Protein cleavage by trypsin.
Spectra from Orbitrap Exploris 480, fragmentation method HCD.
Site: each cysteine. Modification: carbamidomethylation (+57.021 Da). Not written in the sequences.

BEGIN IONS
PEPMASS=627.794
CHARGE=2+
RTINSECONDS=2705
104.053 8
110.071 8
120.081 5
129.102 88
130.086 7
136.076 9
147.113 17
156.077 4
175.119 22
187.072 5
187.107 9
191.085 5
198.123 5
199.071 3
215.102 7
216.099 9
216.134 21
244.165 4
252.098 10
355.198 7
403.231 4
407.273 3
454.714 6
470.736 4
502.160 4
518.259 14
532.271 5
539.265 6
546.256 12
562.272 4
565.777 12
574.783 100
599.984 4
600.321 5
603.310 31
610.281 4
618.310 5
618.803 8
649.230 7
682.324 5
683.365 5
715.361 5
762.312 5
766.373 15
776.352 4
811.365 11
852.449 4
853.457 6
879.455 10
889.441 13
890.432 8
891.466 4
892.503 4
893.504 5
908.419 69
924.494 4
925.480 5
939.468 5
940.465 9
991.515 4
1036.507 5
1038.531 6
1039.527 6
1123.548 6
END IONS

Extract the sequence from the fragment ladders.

The precursor at m/z 627.794, charge 2+, has a neutral mass of 1253.573 Da.

In the y series, reading runs from the C-terminus and begins at water plus a proton (19.018):
y1 147.113: +128.095 = K
y? 682.324: +535.211 = unidentified residues
y? 811.365: +129.041 = E
y? 908.419: +97.054 = P
y? 1036.507: +128.088 = K
y? 1123.548: +87.041 = S
From the final y ion to the whole peptide (MH+): 131.03 = M

So far the sequence reads MSKPE[535.211]K, with masses in place of the unread parts.

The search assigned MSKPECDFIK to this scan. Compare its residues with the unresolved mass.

535.211: C[+57.0215]DFI, 535.210 by calculation
Peptide mass: 1253.578 Da (calculated).

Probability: 99%
Assigned peaks: immonium M = 104.053, immonium F = 120.081, y1-18 = 129.102, y1-17 = 130.086, y1 = 147.113, a2 = 191.085, int(KPE) = 355.198, y7^2 = 454.714, int(PECD) = 502.160, y9^2 = 562.272, int(PECDF) = 649.230, y5 = 682.324, int(PECDFI) = 762.312, y6 = 811.365, y7 = 908.419, y8 = 1036.507, y9 = 1123.548